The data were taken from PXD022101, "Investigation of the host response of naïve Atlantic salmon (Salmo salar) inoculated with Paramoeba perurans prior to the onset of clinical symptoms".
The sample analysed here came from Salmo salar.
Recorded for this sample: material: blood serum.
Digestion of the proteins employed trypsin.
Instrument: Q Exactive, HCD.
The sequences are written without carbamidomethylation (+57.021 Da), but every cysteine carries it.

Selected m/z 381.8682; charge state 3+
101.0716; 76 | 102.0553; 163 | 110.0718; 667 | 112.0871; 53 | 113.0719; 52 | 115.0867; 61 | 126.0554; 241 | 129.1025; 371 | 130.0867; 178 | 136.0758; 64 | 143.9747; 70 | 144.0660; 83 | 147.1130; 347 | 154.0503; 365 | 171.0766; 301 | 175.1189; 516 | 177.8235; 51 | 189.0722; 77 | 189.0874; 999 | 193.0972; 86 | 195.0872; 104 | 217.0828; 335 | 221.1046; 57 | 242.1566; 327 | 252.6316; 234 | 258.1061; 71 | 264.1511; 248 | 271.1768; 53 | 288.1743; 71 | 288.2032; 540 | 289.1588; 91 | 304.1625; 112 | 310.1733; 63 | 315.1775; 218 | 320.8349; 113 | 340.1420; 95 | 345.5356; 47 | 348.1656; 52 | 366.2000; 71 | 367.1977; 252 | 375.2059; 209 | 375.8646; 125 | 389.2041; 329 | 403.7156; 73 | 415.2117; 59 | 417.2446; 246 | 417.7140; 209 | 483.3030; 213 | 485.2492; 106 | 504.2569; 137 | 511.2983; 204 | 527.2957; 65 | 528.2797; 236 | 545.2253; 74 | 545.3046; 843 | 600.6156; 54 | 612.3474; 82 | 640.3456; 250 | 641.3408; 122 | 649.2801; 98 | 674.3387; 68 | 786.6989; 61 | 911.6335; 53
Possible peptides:
* GTRPVEHGYK	0.99
PTMs: none
Formula: C50H78N16O15
Theoretical neutral mass: 1142.5833 Da
Explained intensity: 35%
Cleavages seen: 6 of 9
Protein's organism: Salmo salar
Identified fragments:
101.0716; 76 none | 102.0553; 163 E immonium | 110.0718; 667 H immonium | 112.0871; 53 R-NH3 immonium | 113.0719; 52 none | 115.0867; 61 none | 126.0554; 241 none | 129.1025; 371 y1-H2O | 130.0867; 178 y1-NH3 | 136.0758; 64 Y immonium | 143.9747; 70 none | 144.0660; 83 none | 147.1130; 347 y1 | 154.0503; 365 none | 171.0766; 301 none | 175.1189; 516 none | 177.8235; 51 none | 189.0722; 77 none | 189.0874; 999 none | 193.0972; 86 none | 195.0872; 104 none | 217.0828; 335 none | 221.1046; 57 none | 242.1566; 327 none | 252.6316; 234 y4^2 | 258.1061; 71 none | 264.1511; 248 none | 271.1768; 53 none | 288.1743; 71 none | 288.2032; 540 none | 289.1588; 91 none | 304.1625; 112 none | 310.1733; 63 y2 | 315.1775; 218 b3 | 320.8349; 113 none | 340.1420; 95 none | 345.5356; 47 none | 348.1656; 52 none | 366.2000; 71 none | 367.1977; 252 y3 | 375.2059; 209 none | 375.8646; 125 precursor-H2O^3 | 389.2041; 329 b7^2 | 403.7156; 73 none | 415.2117; 59 y7^2 | 417.2446; 246 none | 417.7140; 209 b8^2 | 483.3030; 213 a5 | 485.2492; 106 none | 504.2569; 137 y4 | 511.2983; 204 b5 | 527.2957; 65 none | 528.2797; 236 none | 545.2253; 74 none | 545.3046; 843 none | 600.6156; 54 none | 612.3474; 82 a6 | 640.3456; 250 b6 | 641.3408; 122 none | 649.2801; 98 none | 674.3387; 68 none | 786.6989; 61 none | 911.6335; 53 none